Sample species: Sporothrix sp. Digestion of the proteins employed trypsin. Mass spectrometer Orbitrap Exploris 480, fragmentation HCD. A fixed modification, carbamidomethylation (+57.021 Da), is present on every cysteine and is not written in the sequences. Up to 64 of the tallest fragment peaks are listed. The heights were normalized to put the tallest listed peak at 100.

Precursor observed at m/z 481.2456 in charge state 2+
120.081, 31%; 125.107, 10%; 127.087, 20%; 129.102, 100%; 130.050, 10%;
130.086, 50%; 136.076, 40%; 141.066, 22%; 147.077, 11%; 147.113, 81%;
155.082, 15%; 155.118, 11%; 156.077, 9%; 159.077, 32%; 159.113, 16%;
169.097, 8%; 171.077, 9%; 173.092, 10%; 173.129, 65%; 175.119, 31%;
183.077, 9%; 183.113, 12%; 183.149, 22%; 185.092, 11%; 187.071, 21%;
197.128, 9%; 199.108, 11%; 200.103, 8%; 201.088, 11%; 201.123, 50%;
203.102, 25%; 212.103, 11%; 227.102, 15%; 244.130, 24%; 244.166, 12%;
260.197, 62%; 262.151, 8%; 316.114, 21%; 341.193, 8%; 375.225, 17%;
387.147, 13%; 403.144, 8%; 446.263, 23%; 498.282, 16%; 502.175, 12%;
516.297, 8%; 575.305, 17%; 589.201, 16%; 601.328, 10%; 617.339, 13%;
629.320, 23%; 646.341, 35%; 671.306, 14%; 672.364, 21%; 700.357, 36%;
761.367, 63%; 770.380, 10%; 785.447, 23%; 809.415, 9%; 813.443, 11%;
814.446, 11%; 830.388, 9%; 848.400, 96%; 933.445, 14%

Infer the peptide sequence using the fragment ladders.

The neutral mass of the precursor (m/z 481.2456, 2+) is 960.477 Da.

y ions in order from the C-terminus, measured from water plus a proton (19.018):
y1 147.113: +128.095 = K
y2 260.197: +113.084 = L/I
y3 375.225: +115.028 = D
y4 446.263: +71.038 = A
y5 575.305: +129.042 = E
y6 646.341: +71.036 = A
y7 761.367: +115.026 = D
y8 848.400: +87.033 = S
Gap from the last y ion to MH+: 113.08 = L/I

Result: LSDAEADLK, 960.476 Da (calculated). Telling L from I takes more than these masses.

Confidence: very strong
Marked peaks: [(147.113, "y1"), (260.197, "y2"), (375.225, "y3"), (446.263, "y4"), (575.305, "y5"), (646.341, "y6"), (761.367, "y7"), (848.400, "y8"), (201.123, "b2"), (129.102, "y1-H2O"), (130.086, "y1-NH3"), (629.320, "y6-NH3"), (830.388, "y8-H2O"), (183.113, "b2-H2O"), (173.129, "a2"), (159.077, "internal-DA-CO"), (173.092, "internal-AE-CO"), (183.077, "internal-AE-H2O"), (187.071, "internal-DA"), (201.088, "internal-AE"), (316.114, "internal-DAE"), (403.144, "internal-SDAE")]